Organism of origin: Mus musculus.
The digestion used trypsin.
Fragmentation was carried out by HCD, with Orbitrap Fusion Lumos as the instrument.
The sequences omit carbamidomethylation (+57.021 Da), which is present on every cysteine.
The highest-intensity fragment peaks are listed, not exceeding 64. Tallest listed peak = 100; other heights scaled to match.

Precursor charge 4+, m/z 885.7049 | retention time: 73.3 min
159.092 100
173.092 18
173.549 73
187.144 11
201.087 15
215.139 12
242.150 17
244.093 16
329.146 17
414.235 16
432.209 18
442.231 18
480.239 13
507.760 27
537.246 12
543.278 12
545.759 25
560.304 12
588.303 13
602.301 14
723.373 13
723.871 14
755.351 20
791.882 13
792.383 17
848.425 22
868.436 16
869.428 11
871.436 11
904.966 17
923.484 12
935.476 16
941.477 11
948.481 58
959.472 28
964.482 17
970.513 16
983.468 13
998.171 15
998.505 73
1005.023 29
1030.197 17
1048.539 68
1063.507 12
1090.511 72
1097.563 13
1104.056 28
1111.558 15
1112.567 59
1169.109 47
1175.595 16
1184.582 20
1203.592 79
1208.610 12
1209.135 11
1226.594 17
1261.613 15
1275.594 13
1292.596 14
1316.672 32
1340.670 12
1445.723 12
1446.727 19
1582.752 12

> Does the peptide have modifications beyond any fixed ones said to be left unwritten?
No, there is none to report.

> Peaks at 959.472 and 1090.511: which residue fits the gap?
The peaks are 131.039 apart, matching methionine (M) with residue mass 131.040.

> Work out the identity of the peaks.
IQ internal at 242.150; DQ internal at 244.093; VDN internal at 329.146; b8^2 at 480.239; b9-NH3^2 at 537.246; b9^2 at 545.759; b10^2 at 602.301; y6 at 755.351; y13^2 at 791.882; y13^2 iso1 at 792.383; y14^2 at 848.425; y7 at 868.436; y15^2 at 904.966; y16^2 at 948.481; b8 at 959.472; y8 at 983.468; y17^2 at 1005.023; y18^2 at 1048.539; b9 at 1090.511; y19-NH3^2 at 1104.056; y9 at 1111.558; y19^2 at 1112.567; y20^2 at 1169.109; a10 at 1175.595; b10 at 1203.592; y10 at 1226.594; b11 at 1316.672; y25-NH3^2 at 1446.727; y13 at 1582.752

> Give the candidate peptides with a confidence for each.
{"FNVNRVDNMIIQSISLLDQLDKDINTFSMR": "very high, 99%"}

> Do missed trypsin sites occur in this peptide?
Cleavage was missed after R5 and K22, for a total of 2.

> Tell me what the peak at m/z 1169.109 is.
Assignment for m/z 1169.109: y20^2, i.e. the last 20 residues (IQSISLLDQLDKDINTFSMR), charge 2+.

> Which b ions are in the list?
b8, b9, b10 and b11.

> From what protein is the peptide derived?
Nucleolar protein 56 (Nop56, Q9D6Z1), residues 159 to 188.